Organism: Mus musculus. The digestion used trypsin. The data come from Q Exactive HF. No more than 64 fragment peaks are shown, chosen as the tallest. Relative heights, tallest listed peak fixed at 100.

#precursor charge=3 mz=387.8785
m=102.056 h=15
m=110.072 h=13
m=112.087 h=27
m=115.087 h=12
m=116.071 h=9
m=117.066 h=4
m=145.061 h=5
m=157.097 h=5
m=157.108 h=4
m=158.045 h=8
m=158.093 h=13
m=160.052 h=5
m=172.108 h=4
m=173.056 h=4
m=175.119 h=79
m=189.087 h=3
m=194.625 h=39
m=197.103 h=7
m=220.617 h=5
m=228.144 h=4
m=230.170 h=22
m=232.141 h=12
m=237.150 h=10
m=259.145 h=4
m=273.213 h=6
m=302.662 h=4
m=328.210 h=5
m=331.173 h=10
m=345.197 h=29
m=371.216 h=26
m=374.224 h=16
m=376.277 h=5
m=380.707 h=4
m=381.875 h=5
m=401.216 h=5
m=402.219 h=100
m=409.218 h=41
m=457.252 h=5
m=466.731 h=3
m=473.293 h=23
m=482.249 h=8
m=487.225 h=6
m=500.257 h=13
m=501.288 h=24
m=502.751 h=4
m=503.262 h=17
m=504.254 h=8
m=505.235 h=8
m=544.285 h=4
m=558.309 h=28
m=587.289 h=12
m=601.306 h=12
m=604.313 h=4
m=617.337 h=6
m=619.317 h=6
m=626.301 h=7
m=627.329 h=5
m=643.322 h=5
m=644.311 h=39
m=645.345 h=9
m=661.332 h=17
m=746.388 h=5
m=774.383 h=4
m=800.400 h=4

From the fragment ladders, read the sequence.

Precursor m/z 387.8785, charge 3+, neutral mass 1160.614 Da.

y ions, from the C-terminus, starting at water plus a proton (19.018):
y1 175.119: +156.101 = R
y 604.313: +429.194 = a gap of unknown composition
y 661.332: +57.019 = G
How far from the last y ion to MH+? 500.29 = a gap (could be D + R, after taking off the terminal +229.16, in either order)

b ions, from the N-terminus, starting at a proton (1.007):
b1 345.197: +344.190 = D with the terminal +229.16
b2 402.219: +57.022 = G
b3 501.288: +99.069 = V
b4 558.309: +57.021 = G
b5 645.345: +87.036 = S
b6 774.383: +129.038 = E
MH+ less water exceeds the last b ion by 369.23, corresponding to a gap of unknown composition

Given the precursor mass, the b ion at 774.383 and the y ion at 175.119 break bonds that are 213.13 apart: a gap (could be G + R, or N + V, in either order)

That gives [TMT6plex]-DGVGSE[gap 213.13]R; these steps do not settle the rest.

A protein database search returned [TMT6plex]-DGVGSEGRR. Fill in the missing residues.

- GR: calculated 213.123, observed 213.13
The peptide's calculated mass is 1160.610 Da.

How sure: 99%
Labelled peaks: 102.056 Imm-E, 112.087 Imm-R-17, 117.066 int GS-28, 145.061 int GS, 157.097 int GV, 157.108 y1-18, 158.093 y1-17, 175.119 y1, 194.625 y3(2+), 230.170 cleaved tag, 259.145 y4(2+), 302.662 y5(2+), 331.173 y6(2+), 345.197 b1, 371.216 y3-17, 374.224 a2, 380.707 y7(2+), 381.875 p-18(3+), 402.219 b2, 409.218 y8(2+), 473.293 a3, 500.257 y4-17, 501.288 b3, 558.309 b4, 587.289 y5-17, 604.313 y5, 627.329 b5-18, 643.322 y6-18, 644.311 y6-17, 645.345 b5, 661.332 y6, 746.388 a6, 774.383 b6, 800.400 y8-17